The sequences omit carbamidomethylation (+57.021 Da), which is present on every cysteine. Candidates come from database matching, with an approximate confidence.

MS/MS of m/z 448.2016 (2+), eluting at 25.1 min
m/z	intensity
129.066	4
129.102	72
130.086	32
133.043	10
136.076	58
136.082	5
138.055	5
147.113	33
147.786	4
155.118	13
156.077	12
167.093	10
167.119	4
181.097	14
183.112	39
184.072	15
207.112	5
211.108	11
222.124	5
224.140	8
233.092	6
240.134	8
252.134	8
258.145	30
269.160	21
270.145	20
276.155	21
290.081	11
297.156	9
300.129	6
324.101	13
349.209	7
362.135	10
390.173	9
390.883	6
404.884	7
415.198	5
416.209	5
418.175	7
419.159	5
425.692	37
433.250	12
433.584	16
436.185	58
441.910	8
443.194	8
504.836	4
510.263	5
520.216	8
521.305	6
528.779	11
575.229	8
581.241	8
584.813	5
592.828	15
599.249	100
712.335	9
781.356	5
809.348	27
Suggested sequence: NS(-18.01)LYCEK
Match probability: 0.90
Monoisotopic mass: 894.3906 Da | Error: -2.1 ppm | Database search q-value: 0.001 | From protein: Ankyrin repeat domain-containing protein 17 isoform X1 (LOC113496677, A0A7E5VUF2) | Location: 1684-1690 | Observed mass: 894.389 Da
Fragment matches: 129.102 = y1-18 | 130.086 = y1-17 | 133.043 = C(cam) immonium | 136.076 = Y immonium | 147.113 = y1 | 155.118 = S(-18.01)L-28 internal | 156.077 = a2 | 183.112 = S(-18.01)L internal | 184.072 = b2 | 258.145 = y2-18 | 269.160 = a3 | 276.155 = y2 | 290.081 = CE internal | 297.156 = b3 | 300.129 = y4^2 | 324.101 = YC internal | 418.175 = y3-18 | 419.159 = y3-17 | 436.185 = y3 | 443.194 = b4-17 | 581.241 = y4-18 | 599.249 = y4 | 712.335 = y5 | 781.356 = y6

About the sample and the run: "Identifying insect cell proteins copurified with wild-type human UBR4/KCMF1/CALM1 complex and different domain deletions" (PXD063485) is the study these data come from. The biological source of the sample is Trichoplusia ni. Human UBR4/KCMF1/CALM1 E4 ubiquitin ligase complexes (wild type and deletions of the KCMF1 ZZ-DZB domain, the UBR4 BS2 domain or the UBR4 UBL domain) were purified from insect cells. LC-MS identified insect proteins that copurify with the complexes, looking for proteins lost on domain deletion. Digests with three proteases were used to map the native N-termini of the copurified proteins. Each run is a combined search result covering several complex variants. The protein sample was treated with trypsin for digestion. Acquisition details: instrument Orbitrap Exploris 480, fragmentation HCD.